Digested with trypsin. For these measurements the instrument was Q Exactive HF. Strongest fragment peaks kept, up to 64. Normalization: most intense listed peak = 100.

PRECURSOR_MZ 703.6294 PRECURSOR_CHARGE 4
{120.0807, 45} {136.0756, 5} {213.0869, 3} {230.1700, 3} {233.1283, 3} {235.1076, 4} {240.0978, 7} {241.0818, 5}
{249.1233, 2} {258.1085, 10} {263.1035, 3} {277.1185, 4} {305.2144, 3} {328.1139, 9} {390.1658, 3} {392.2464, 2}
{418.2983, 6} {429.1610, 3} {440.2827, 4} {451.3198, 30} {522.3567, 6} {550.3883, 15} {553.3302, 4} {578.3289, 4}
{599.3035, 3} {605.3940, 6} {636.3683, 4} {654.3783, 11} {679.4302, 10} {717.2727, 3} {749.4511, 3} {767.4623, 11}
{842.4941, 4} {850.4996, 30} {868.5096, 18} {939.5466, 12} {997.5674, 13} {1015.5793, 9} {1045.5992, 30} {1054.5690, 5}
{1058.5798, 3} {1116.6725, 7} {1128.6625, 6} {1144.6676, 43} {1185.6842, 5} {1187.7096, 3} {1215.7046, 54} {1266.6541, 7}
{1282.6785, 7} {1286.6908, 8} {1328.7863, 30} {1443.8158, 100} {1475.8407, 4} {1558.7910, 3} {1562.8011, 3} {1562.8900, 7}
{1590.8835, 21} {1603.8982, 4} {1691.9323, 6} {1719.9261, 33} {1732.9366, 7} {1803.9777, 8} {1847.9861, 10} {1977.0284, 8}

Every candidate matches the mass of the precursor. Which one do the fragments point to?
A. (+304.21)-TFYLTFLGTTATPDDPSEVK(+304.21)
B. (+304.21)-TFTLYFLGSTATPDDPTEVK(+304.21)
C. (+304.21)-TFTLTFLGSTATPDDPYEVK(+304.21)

Selected: C, (+304.21)-TFTLTFLGSTATPDDPYEVK(+304.21). Compare the matched b and y ions: 4 for A, 6 for B and 14 for C.

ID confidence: 99%
Fragment matches: Imm-F 120.08; Imm-Y 136.08; tag ion 305.21; internal-PDD 328.11; internal-PYE 390.17; internal-TPDD 429.16; y1 451.32; y2 550.39; b2 553.33; b3-H2O 636.37; b3 654.38; y3 679.43; internal-PDDPYE 717.27; b4-H2O 749.45; b4 767.46; y4 842.49; b5-H2O 850.50; b5 868.51; y5 939.55; b6-H2O 997.57; b6 1015.58; y6 1054.57; b7 1128.66; b8 1185.68; y8 1266.65